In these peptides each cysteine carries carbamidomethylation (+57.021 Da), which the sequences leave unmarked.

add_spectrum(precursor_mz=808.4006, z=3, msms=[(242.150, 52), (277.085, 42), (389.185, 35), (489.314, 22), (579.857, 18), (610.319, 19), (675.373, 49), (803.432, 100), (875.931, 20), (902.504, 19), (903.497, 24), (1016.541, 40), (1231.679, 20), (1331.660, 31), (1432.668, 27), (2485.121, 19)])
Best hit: AGLM[Oxidation]EGVLGFTGEENVQGESVKR - good
Modifications: oxidation on M4 | Formula: C102H167N29O37S | Theoretical neutral mass: 2422.1798 Da | Mass error: +0.1 ppm | Cleavages seen: 8 of 22 | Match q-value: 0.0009 | Protein: Fructose-1,6-bisphosphatase class 1 (fbp, B1XNG1) | Location: 60-82 | Observed mass: 2422.180 Da
Interpreted peaks: y4 (489.314), y6 (675.373), y7 (803.432), y8 (902.504), y9 (1016.541), y12 (1331.660), b3 (242.150), b4 (389.185), b7-CH4SO (610.319), internal M[Oxidation]E (277.085)

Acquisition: Species listed for the study: Synechococcus sp. and Picosynechococcus sp. PCC 7002. Sample details: strain: PCC 7002; material: cells; medium: A+ medium, 37 °C, continuous light; treatment: biotin-phenol 2.5 mM 30 min then H2O2 10 mM 1 min (APEX2 labelling); extract: streptavidin enrichment of biotinylated proteins, on-bead trypsin digest. The protease here was trypsin. Tandem mass spectra were obtained on Q Exactive HF-X. Peaks come from MaxQuant's processed lists, in which most multiply charged fragments are given as 1+.